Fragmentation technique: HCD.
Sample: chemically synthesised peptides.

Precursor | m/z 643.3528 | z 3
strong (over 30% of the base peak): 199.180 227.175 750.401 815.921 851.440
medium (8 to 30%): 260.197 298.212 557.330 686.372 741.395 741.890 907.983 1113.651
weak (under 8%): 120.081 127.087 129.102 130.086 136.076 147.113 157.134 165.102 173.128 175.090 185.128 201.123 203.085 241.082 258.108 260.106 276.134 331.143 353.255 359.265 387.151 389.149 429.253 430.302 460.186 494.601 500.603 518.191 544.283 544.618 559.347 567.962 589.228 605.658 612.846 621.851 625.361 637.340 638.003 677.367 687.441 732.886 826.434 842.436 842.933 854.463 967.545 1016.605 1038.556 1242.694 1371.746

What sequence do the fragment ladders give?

With a charge of 3+, the precursor at m/z 643.3528 amounts to 1927.037 Da as a neutral molecule.

Start at 19.018 (water plus a proton) and follow the y series from the C-terminus:
y1 147.113: +128.095 = K
y2 260.197: +113.084 = L/I
y3 359.265: +99.068 = V
y4 430.302: +71.037 = A
y5 559.347: +129.045 = E
y6 687.441: +128.094 = K
y ion 1016.605: +329.164 = a gap of unknown composition
y ion 1113.651: +97.046 = P
y ion 1242.694: +129.043 = E
y ion 1371.746: +129.052 = E
MH+ minus the last y ion: 556.30 = a gap of unknown composition

Reading the b ions from the N-terminus, with a proton (1.007) as the start:
b2 227.175: +226.168 = a gap consistent with L/I + L/I
b3 298.212: +71.037 = A
b4 429.253: +131.041 = M

Between the cleavages of b 429.253 and y 1371.746, by the precursor mass: 128.05 = Q

Putting the steps together: {226.168}AMQEEP{329.164}KEAVLK. This is not a full sequence. Read L as L or I.

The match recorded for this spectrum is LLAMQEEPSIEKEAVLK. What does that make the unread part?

226.168 Da is LL, whose residues add up to 226.168.
329.164 Da is SIE, whose residues add up to 329.159.
Calculated mass 1927.034 Da; observed 1927.037 Da.

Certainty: confident, 99%
Interpreted peaks: 129.102 y1-H2O, 130.086 y1-NH3, 147.113 y1, 157.134 LA-CO internal, 173.128 SI-CO internal, 175.090 AM-CO internal, 185.128 LA internal, 199.180 a2, 201.123 SI internal, 203.085 AM internal, 227.175 b2, 258.108 QE internal, 260.106 MQ internal, 260.197 y2, 298.212 b3, 331.143 AMQ internal, 359.265 y3, 387.151 QEE internal, 389.149 MQE internal, 429.253 b4, 430.302 y4, 460.186 AMQE internal, 518.191 MQEE internal, 544.283 y14^3, 544.618 y14^3 13C, 557.330 y10^2, 559.347 y5, 567.962 y15^3, 605.658 y16^3, 612.846 y11-H2O^2, 621.851 y11^2, 677.367 y12-H2O^2, 686.372 y12^2, 687.441 y6, 741.395 y13-H2O^2, 741.890 y13-NH3^2, 750.401 y13^2, 815.921 y14^2, 842.436 y15-H2O^2, 842.933 y15-NH3^2, 851.440 y15^2, 907.983 y16^2, 1016.605 y9, 1113.651 y10, 1242.694 y11, 1371.746 y12